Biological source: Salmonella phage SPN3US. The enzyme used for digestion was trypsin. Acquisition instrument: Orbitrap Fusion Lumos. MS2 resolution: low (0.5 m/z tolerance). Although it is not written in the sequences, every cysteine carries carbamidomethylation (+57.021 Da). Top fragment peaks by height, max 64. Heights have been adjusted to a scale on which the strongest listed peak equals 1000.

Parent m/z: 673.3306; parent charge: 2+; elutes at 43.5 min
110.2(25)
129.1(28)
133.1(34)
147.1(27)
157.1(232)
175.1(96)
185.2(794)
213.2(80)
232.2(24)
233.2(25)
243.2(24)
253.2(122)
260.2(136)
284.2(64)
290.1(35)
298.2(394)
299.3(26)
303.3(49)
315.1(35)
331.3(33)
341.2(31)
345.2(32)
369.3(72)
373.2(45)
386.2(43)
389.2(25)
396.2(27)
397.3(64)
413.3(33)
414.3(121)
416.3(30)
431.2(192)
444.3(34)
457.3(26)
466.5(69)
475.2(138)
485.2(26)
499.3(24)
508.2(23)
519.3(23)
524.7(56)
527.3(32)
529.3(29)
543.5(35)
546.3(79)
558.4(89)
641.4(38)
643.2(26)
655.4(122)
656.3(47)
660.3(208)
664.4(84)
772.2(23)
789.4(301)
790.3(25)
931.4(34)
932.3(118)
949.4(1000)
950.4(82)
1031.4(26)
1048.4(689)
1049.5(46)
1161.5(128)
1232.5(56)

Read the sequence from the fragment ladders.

Neutral mass 1344.647 Da (precursor m/z 673.3306, 2+).

Start at 19.018 (water plus a proton) and follow the y series from the C-terminus:
y1 175.1: +156.1 = R
y2 303.3: +128.2 = K/Q
y3 431.2: +127.9 = K/Q
y4 546.3: +115.1 = D
y5 660.3: +114.0 = N
y6 789.4: +129.1 = E
y7 949.4: +160.0 = C(+57.02)
y8 1048.4: +99.0 = V
y9 1161.5: +113.1 = L/I
y10 1232.5: +71.0 = A
The gap from the last y ion to the whole peptide (MH+) is 113.2, which corresponds to L/I

b series | from N-terminus | start H+ (1.007):
b2 185.2: +184.2 = a gap (could be A + L/I, or P + S, in either order)
b3 298.2: +113.0 = L/I
b4 397.3: +99.1 = V

The assignment is IAIVCENDQQR, and calculation gives its mass as 1344.646 Da. The masses do not tell L from I or K from Q, so that choice is not read from the ladders.

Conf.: 99%
Interpreted peaks: a2 or y1-18 = 157.1, y1 = 175.1, b2 = 185.2, b3 = 298.2, y2 = 303.3, a4 = 369.3, b4 = 397.3, y3-18 = 413.3, y3-17 = 414.3, y3 = 431.2, y7^2+ = 475.2, y8^2+ = 524.7, y4 = 546.3, y5-17 = 643.2, y5 = 660.3, precursor-18^2+ = 664.4, y6-17 = 772.2, y6 = 789.4, y6 M+1 = 790.3, y7-18 = 931.4, y7-17 = 932.3, y7 = 949.4, y7 M+1 = 950.4, y8-17 = 1031.4, y8 = 1048.4, y8 M+1 = 1049.5, y9 = 1161.5, y10 = 1232.5